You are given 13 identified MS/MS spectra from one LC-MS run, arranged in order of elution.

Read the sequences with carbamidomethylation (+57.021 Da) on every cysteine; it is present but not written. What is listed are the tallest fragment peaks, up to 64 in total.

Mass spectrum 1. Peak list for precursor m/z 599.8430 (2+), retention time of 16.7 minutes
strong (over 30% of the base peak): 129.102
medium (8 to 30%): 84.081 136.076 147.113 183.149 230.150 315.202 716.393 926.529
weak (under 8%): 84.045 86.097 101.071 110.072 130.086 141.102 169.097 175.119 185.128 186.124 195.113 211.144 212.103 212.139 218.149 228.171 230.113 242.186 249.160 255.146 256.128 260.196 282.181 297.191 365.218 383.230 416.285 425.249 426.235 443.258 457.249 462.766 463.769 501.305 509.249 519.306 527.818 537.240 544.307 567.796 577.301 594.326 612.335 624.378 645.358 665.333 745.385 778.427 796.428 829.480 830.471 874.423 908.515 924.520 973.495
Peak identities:
m/z 147.113: y1 +K
m/z 218.149: y2 +A
m/z 315.202: y3 +P
m/z 443.258: y4 +Q
m/z 544.307: y5 +T
m/z 645.358: y6 +T
m/z 716.393: y7 +A
m/z 829.480: y8 +L
m/z 926.529: y9 +P
m/z 463.769: y9²⁺
m/z 527.818: y10²⁺ +K
m/z 129.102: y1-H2O
m/z 130.086: y1-NH3
m/z 297.191: y3-H2O
m/z 425.249: y4-H2O
m/z 426.235: y4-NH3
m/z 908.515: y9-H2O
m/z 519.306: y10-NH3²⁺
m/z 255.146: b2-H2O
m/z 256.128: b2-NH3
m/z 282.181: internal PLA
m/z 383.230: internal PLAT
m/z 612.335: internal PLATTQ
m/z 84.045: Imm-Q-NH3
m/z 84.081: Imm-K-NH3
m/z 86.097: Imm-L/I
m/z 101.071: Imm-Q
ID: (+43.01)-TKPLATTQPAK [99%]
Matched intensity: 66%
Protein's organism: Homo sapiens
Order taken from the database: none

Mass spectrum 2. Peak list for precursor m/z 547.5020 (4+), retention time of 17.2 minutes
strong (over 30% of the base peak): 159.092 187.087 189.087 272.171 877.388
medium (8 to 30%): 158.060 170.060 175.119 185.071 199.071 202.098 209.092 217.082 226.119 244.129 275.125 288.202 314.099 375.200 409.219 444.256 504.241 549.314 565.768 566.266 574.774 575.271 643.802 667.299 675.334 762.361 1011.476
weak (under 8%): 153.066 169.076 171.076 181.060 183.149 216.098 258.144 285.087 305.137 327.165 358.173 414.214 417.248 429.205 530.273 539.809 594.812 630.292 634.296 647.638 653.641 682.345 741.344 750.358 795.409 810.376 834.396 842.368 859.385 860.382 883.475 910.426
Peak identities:
m/z 375.200: y3 +NNK
m/z 504.241: y4 +E
m/z 667.299: y5 +Y
m/z 795.409: y6 +K
m/z 910.426: y7 +D
m/z 1011.476: y8 +T
m/z 574.774: y9²⁺ +H
m/z 429.205: y10³⁺ +H
m/z 750.358: y12²⁺ +VD
m/z 842.368: b13²⁺
m/z 244.129: y2-NH3
m/z 358.173: y3-NH3
m/z 565.768: y9-H2O²⁺
m/z 566.266: y9-NH3²⁺
m/z 634.296: y10-H2O²⁺
m/z 741.344: y12-H2O²⁺
m/z 630.292: b10-H2O²⁺
m/z 202.098: a1
m/z 159.092: Imm-W
m/z 575.271: y9²⁺ isotope
ID: (+43.01)-WDTNKVDHHTDKYENNK [98%]
Matched intensity: 31%
Protein's organism: Homo sapiens
Order taken from the database: W1-K5, V6-D7, N15-K17

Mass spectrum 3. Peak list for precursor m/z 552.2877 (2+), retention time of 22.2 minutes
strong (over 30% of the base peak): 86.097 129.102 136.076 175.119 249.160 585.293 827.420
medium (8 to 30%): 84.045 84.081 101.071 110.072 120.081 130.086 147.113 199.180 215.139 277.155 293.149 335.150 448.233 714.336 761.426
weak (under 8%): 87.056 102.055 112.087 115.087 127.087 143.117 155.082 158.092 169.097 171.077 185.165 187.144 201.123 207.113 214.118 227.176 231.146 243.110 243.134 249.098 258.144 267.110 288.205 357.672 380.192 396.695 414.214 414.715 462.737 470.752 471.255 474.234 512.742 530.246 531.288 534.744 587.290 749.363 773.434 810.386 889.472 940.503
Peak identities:
m/z 175.119: y1 +R
m/z 335.150: y2 +C
m/z 448.233: y3 +L
m/z 585.293: y4 +H
m/z 293.149: y4²⁺
m/z 714.336: y5 +E
m/z 357.672: y5²⁺
m/z 827.420: y6 +L
m/z 414.214: y6²⁺
m/z 940.503: y7 +L
m/z 470.752: y7²⁺
m/z 277.155: b2 +YL
m/z 158.092: y1-NH3
m/z 810.386: y6-NH3
m/z 249.160: a2
m/z 199.180: internal LL-CO
m/z 215.139: internal LE-CO
m/z 227.176: internal LL
m/z 243.134: internal LE
m/z 249.098: internal EH-H2O
m/z 267.110: internal EH
m/z 380.192: internal LEH
m/z 84.045: Imm-E-H2O
m/z 86.097: Imm-L/I
m/z 102.055: Imm-E
m/z 110.072: Imm-H
m/z 112.087: Imm-R-NH3
m/z 136.076: Imm-Y
ID: YLLEHLCR [99%]
Matched intensity: 70%
Protein's organism: Homo sapiens
Order taken from the database: none

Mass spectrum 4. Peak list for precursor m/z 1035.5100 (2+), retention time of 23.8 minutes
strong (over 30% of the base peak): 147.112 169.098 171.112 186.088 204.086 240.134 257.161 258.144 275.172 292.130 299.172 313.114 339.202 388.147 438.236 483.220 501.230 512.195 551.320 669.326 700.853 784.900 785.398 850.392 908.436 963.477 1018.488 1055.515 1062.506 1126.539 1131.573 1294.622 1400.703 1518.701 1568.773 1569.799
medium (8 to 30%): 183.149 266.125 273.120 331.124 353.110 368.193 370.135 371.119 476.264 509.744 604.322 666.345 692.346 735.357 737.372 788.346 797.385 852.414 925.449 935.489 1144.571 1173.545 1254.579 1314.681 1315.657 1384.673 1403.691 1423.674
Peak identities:
m/z 147.112: y1 +K
m/z 275.172: y2 +Q
m/z 438.236: y3 +Y
m/z 551.320: y4 +I
m/z 666.345: y5 +D
m/z 797.385: y6 +M
m/z 925.449: y7 +Q
m/z 1062.506: y8 +H
m/z 1400.703: y11 +PLQ
m/z 700.853: y11²⁺
m/z 1568.773: y13 +PA
m/z 784.900: y13²⁺
m/z 171.112: b2 +LG
m/z 299.172: b3 +Q
m/z 501.230: b5 +SD
m/z 669.326: b7 +PA
m/z 1144.571: b11
m/z 1403.691: b13 +QM
m/z 1518.701: b14 +D
m/z 257.161: y2-H2O
m/z 258.144: y2-NH3
m/z 1173.545: y9-NH3
m/z 692.346: y11-NH3²⁺
m/z 368.193: b4-H2O
m/z 483.220: b5-H2O
m/z 169.098: internal PA
m/z 186.088: internal GQ
m/z 266.125: internal QH
m/z 273.120: internal GQS
m/z 292.130: internal YQ
m/z 313.114: internal QSD-H2O
m/z 331.124: internal QSD
m/z 339.202: internal PLQ
m/z 388.147: internal GQSD
m/z 476.264: internal PLQH
m/z 512.195: internal HQMD
m/z 604.322: internal PLQHQ
m/z 735.357: internal PLQHQM
m/z 785.398: y13²⁺ isotope
ID: LGQSDPAPLQHQMDIYQK via the M+1 peak [90%]
Matched intensity: 68%
Protein's organism: Homo sapiens
Order taken from the database: L1-G2, S4-D5, P6-A7, P8-Q10

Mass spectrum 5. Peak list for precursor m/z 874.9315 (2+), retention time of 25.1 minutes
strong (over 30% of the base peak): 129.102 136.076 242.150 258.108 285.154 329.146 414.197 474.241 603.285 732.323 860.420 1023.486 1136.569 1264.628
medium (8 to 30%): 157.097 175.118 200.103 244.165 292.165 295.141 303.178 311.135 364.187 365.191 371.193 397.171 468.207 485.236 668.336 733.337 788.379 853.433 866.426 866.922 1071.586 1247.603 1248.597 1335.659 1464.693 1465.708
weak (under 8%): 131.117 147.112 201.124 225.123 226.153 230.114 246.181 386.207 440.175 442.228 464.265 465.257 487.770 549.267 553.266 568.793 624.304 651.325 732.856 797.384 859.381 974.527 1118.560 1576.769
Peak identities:
m/z 175.118: y1 +R
m/z 303.178: y2 +Q
m/z 474.241: y4 +GN
m/z 603.285: y5 +E
m/z 732.323: y6 +E
m/z 860.420: y7 +K
m/z 1023.486: y8 +Y
m/z 1136.569: y9 +L
m/z 568.793: y9²⁺
m/z 1264.628: y10 +Q
m/z 1335.659: y11 +A
m/z 668.336: y11²⁺
m/z 1464.693: y12 +E
m/z 732.856: y12²⁺
m/z 157.097: b1 +(+43.01)-L
m/z 285.154: b2 +Q
m/z 414.197: b3 +E
m/z 485.236: b4 +A
m/z 1118.560: y9-H2O
m/z 1247.603: y10-NH3
m/z 624.304: y10-NH3²⁺
m/z 788.379: y13-NH3²⁺
m/z 397.171: b3-NH3
m/z 468.207: b4-NH3
m/z 129.102: a1
m/z 386.207: a3
m/z 866.426: p-NH3²⁺
m/z 200.103: internal AQ
m/z 230.114: internal QE-CO
m/z 242.150: internal QL
m/z 258.108: internal QE
m/z 292.165: internal YK
m/z 311.135: internal QEA-H2O
m/z 329.146: internal QEA
m/z 442.228: internal EAQL
m/z 136.076: Imm-Y
m/z 866.922: p-NH3²⁺ isotope
m/z 1248.597: y10-NH3 isotope
m/z 1465.708: y12 isotope
ID: (+43.01)-LQEAQLYKEEGNQR [99%]
Matched intensity: 82%
Protein's organism: Homo sapiens
Order taken from the database: G11-N12

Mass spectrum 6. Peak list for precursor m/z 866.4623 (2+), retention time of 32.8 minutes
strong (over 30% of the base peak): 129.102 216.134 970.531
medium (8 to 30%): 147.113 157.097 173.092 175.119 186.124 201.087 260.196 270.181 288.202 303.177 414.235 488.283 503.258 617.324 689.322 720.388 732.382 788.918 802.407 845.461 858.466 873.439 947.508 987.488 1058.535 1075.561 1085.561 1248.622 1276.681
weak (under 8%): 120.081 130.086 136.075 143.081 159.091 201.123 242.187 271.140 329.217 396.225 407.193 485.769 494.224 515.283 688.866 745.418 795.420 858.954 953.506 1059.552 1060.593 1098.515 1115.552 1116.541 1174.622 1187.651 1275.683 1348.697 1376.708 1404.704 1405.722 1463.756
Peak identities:
m/z 175.119: y1 +R
m/z 288.202: y2 +L
m/z 488.283: y4 +AE
m/z 617.324: y5 +E
m/z 745.418: y6 +K
m/z 970.531: y8 +PQ
m/z 485.769: y8²⁺
m/z 1085.561: y9 +D
m/z 1248.622: y10 +Y
m/z 1376.708: y11 +K
m/z 688.866: y11²⁺
m/z 1463.756: y12 +S
m/z 732.382: y12²⁺
m/z 788.918: y13²⁺ +L
m/z 953.506: y8-NH3
m/z 329.217: internal LSK
m/z 407.193: internal KYD
m/z 494.224: internal SKYD
m/z 136.075: Imm-Y
ID: (+42.01)-LLSKYDPQKEAELR [90%]
Matched intensity: 33%
Protein's organism: Homo sapiens
Order taken from the database: P7-Q8, A11-E12

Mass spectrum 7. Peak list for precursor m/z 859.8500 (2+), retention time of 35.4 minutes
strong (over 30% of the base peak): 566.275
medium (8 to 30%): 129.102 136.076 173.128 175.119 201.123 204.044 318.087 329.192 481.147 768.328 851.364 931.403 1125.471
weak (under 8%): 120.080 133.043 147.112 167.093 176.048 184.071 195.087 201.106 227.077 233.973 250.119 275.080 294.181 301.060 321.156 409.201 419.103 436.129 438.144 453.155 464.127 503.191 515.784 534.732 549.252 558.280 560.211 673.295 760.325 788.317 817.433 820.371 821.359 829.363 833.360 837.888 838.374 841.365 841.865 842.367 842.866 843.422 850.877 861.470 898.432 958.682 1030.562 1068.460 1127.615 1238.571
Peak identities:
m/z 175.119: y1 +R
m/z 566.275: y4 +PMY
m/z 768.328: y6 +SD
m/z 931.403: y7 +Y
m/z 1068.460: y8 +H
m/z 534.732: y8²⁺
m/z 1125.471: y9 +G
m/z 1238.571: y10 +L
m/z 204.044: b1 +(+43.01)-C
m/z 318.087: b2 +N
m/z 481.147: b3 +Y
m/z 788.317: b6 +LGH
m/z 321.156: y2-NH3
m/z 549.252: y4-NH3
m/z 301.060: b2-NH3
m/z 464.127: b3-NH3
m/z 176.048: a1
m/z 453.155: a3
m/z 167.093: internal GH-CO
m/z 195.087: internal GH
m/z 503.191: internal HYSD
m/z 133.043: Imm-C(cam)
m/z 136.076: Imm-Y
ID: (+43.01)-CNYLGHYSDPMYR [90%]
Matched intensity: 61%
Protein's organism: Homo sapiens
Order taken from the database: S8-D9, P10-Y12

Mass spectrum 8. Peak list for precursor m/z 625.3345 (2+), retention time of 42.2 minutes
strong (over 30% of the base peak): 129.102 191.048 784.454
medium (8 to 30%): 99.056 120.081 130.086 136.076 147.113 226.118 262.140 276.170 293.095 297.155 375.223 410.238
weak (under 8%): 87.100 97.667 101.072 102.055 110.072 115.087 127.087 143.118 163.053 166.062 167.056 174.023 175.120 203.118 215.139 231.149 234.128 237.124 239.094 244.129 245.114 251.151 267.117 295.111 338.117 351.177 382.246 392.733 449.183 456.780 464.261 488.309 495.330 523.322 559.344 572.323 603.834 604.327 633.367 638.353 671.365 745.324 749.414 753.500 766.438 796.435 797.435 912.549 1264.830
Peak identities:
m/z 147.113: y1 +K
m/z 262.140: y2 +D
m/z 375.223: y3 +L
m/z 488.309: y4 +L
m/z 559.344: y5 +A
m/z 784.454: y7 +PQ
m/z 392.733: y7²⁺
m/z 912.549: y8 +K
m/z 456.780: y8²⁺
m/z 191.048: b1 +(+43.01)-M(+15.99)
m/z 338.117: b2 +F
m/z 129.102: y1-H2O
m/z 130.086: y1-NH3
m/z 244.129: y2-H2O
m/z 245.114: y2-NH3
m/z 766.438: y7-H2O
m/z 449.183: b3-NH3
m/z 745.324: b6-NH3
m/z 163.053: a1
m/z 226.118: internal PQ
m/z 276.170: internal FK
m/z 297.155: internal PQA
m/z 410.238: internal PQAL
m/z 523.322: internal PQALL
m/z 638.353: internal PQALLD
m/z 101.072: Imm-Q
m/z 120.081: Imm-F
ID: (+43.01)-M(+15.99)FKPQALLDK [99%]
Matched intensity: 73%
Protein's organism: Homo sapiens
Order taken from the database: P4-Q5

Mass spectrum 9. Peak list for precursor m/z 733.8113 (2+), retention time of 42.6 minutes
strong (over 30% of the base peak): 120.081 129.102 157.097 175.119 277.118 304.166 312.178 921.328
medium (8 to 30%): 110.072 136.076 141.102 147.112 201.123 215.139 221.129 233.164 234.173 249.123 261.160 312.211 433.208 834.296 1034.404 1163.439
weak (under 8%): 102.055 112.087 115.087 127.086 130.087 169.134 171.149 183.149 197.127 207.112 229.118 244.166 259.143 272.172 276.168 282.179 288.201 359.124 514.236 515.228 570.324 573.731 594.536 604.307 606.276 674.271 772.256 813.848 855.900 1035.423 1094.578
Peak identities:
m/z 175.119: y1 +R
m/z 312.178: y2 +H
m/z 514.236: y4 +SD
m/z 674.271: y5 +C
m/z 834.296: y6 +C
m/z 921.328: y7 +S
m/z 1034.404: y8 +I
m/z 157.097: b1 +(+43.01)-I
m/z 304.166: b2 +F
m/z 433.208: b3 +E
m/z 129.102: a1
m/z 276.168: a2
m/z 201.123: internal IS
m/z 249.123: internal FE-CO
m/z 277.118: internal FE
m/z 102.055: Imm-E
m/z 110.072: Imm-H
m/z 112.087: Imm-R-NH3
m/z 120.081: Imm-F
ID: (+43.01)-IFEISCCSDHR [99%]
Matched intensity: 71%
Protein's organism: Homo sapiens
Order taken from the database: S8-D9

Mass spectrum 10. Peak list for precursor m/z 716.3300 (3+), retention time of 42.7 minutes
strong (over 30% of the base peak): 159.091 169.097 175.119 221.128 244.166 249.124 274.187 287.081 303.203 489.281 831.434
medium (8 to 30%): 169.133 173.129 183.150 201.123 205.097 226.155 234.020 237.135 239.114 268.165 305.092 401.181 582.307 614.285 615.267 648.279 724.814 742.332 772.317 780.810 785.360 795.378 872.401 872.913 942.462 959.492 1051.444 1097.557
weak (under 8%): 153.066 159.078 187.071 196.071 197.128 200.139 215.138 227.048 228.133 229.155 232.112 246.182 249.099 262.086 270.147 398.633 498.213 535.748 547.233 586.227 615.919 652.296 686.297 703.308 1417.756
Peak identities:
m/z 246.182: y2 +VK
m/z 303.203: y3 +G
m/z 489.281: y4 +W
m/z 831.434: y7 +DQV
m/z 959.492: y8 +Q
m/z 305.092: b2 +(+43.01)-TC
m/z 1051.444: b8
m/z 229.155: y2-NH3
m/z 942.462: y8-NH3
m/z 795.378: y13-NH3²⁺
m/z 287.081: b2-H2O
m/z 498.213: internal CVHT
m/z 547.233: internal FFDH
m/z 159.091: Imm-W
ID: (+43.01)-TCVHTFFDHQDQVWGVK [99%]
Matched intensity: 28%
Protein's organism: Homo sapiens
Order taken from the database: T1-C2, V3-D8, D11-V13, V16-K17

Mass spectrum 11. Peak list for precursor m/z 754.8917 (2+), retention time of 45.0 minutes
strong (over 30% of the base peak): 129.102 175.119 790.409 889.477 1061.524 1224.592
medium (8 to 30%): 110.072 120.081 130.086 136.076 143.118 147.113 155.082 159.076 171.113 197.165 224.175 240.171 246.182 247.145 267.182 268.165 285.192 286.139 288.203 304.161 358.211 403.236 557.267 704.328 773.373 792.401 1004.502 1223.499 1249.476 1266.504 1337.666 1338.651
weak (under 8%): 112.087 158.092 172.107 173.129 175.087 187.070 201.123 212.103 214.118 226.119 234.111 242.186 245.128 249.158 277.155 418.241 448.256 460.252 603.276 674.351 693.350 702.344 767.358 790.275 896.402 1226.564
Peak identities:
m/z 175.119: y1 +R
m/z 304.161: y2 +E
m/z 693.350: y5 +FIE
m/z 790.409: y6 +P
m/z 889.477: y7 +V
m/z 1004.502: y8 +D
m/z 1061.524: y9 +G
m/z 1224.592: y10 +Y
m/z 1337.666: y11 +L
m/z 172.107: b1 +(+43.01)-K
m/z 285.192: b2 +L
m/z 448.256: b3 +Y
m/z 158.092: y1-NH3
m/z 267.182: b2-H2O
m/z 268.165: b2-NH3
m/z 603.276: b5-NH3
m/z 702.344: b6-NH3
m/z 245.128: internal PF
m/z 249.158: internal LY-CO
m/z 277.155: internal LY
m/z 358.211: internal PFI
m/z 112.087: Imm-R-NH3
m/z 120.081: Imm-F
m/z 136.076: Imm-Y
ID: (+43.01)-KLYGDVPFIEER [99%]
Matched intensity: 47%
Protein's organism: Homo sapiens
Order taken from the database: F8-E10

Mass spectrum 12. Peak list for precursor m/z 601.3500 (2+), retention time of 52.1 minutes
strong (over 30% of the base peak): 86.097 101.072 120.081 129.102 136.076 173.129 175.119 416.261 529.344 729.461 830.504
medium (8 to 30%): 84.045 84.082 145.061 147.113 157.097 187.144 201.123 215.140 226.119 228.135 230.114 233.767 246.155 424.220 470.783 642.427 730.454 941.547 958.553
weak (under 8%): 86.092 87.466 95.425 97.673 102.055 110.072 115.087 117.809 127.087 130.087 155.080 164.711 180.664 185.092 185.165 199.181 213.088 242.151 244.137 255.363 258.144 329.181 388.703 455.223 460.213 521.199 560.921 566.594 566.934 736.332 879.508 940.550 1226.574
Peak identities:
m/z 175.119: y1 +R
m/z 246.155: y2 +A
m/z 416.261: y4 +GL
m/z 529.344: y5 +L
m/z 642.427: y6 +L
m/z 729.461: y7 +S
m/z 830.504: y8 +T
m/z 145.061: b1 +(+43.01)-T
m/z 940.550: y9-H2O
m/z 941.547: y9-NH3
m/z 470.783: y9-H2O²⁺
m/z 226.119: b2-H2O
m/z 455.223: b4-H2O
m/z 173.129: internal SL-CO
m/z 201.123: internal SL
m/z 228.135: internal VQ
m/z 230.114: internal QT
m/z 242.151: internal GLA
m/z 329.181: internal VQT
m/z 84.045: Imm-Q-NH3
m/z 86.097: Imm-L/I
m/z 101.072: Imm-Q
ID: (+43.01)-TVQTSLLGLAR [99%]
Matched intensity: 56%
Protein's organism: Homo sapiens
Order taken from the database: V2-Q3, G8-L9

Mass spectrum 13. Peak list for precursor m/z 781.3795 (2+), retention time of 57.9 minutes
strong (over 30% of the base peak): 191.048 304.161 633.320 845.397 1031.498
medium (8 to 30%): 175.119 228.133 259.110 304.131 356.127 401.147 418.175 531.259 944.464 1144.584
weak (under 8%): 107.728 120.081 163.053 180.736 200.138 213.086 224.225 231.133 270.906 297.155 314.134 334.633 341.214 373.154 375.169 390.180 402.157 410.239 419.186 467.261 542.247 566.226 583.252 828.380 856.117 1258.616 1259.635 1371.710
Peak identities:
m/z 175.119: y1 +R
m/z 304.161: y2 +E
m/z 419.186: y3 +D
m/z 633.320: y5 +TI
m/z 845.397: y7 +PD
m/z 944.464: y8 +V
m/z 1031.498: y9 +S
m/z 1144.584: y10 +L
m/z 1371.710: y12 +IN
m/z 191.048: b1 +(+43.01)-M(+15.99)
m/z 304.131: b2 +I
m/z 418.175: b3 +N
m/z 531.259: b4 +L
m/z 402.157: y3-NH3
m/z 401.147: b3-NH3
m/z 467.261: b4-CH4SO
m/z 163.053: a1
m/z 390.180: a3
m/z 200.138: internal IN-CO
m/z 213.086: internal PD
m/z 228.133: internal IN
m/z 314.134: internal PDT
m/z 542.247: internal PDTID
ID: (+43.01)-M(+15.99)INLSVPDTIDER [99%]
Matched intensity: 84%
Order taken from the database: P7-D8, T9-I10

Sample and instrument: The sample material stems from Homo sapiens. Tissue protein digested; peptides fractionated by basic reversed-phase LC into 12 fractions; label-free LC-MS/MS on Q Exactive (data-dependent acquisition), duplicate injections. Recorded for this sample: material: lung tissue; clinical group: lung squamous cell carcinoma tumor; method: label-free LC-MS/MS, Q Exactive, basic reversed-phase fractionation; fraction: bRPLC fraction 03. The peptides come from proteins digested with trypsin. The method of fragmentation was HCD.